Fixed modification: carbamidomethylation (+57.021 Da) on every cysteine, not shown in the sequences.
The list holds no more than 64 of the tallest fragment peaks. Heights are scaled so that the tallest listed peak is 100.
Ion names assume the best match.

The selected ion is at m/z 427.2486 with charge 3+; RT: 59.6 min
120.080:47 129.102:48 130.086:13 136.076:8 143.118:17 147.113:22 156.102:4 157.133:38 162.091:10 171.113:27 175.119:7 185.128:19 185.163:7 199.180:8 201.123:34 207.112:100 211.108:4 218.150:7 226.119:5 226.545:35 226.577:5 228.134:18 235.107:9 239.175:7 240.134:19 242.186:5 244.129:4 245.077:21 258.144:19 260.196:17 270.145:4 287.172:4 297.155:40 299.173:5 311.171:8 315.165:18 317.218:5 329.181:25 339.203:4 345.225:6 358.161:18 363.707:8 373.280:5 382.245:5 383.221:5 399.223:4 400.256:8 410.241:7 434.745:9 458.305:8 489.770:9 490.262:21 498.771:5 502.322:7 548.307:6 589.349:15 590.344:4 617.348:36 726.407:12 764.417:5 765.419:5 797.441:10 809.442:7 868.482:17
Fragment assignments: 175.119: y1, 345.225: y3, 458.305: y4, 589.349: y5, 726.407: y6, 363.707: y6++, 797.441: y7, 399.223: y7++, 868.482: y8, 434.745: y8++, 498.771: y9++, 548.307: y10++, 185.128: b2, 490.262: y9-NH3++, 157.133: a2
Call: ALVQAAHMLGIR
How sure: 0.50
Other contenders: ALVQAAHMIGIR (prob. 0.50)
The I/L forms fit the peaks equally well.
Further peaks fit a co-eluting peptide: SFDELLK (2+), giving 147.113: y1, 235.107: b2, 260.196: y2, 373.280: y3, 502.322: y4, 617.348: y5, 764.417: y6

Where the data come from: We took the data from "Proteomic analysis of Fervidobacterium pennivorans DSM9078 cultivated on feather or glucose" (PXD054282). Species sampled: Fervidobacterium pennivorans DSM 9078. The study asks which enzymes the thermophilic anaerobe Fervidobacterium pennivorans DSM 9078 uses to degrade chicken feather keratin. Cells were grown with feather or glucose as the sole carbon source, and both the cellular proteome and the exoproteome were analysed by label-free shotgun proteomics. The sample: strain: DSM 9078; genome: CP003260. Peptides were generated by digestion with trypsin. The experiment used Orbitrap Exploris 480 as its mass spectrometer.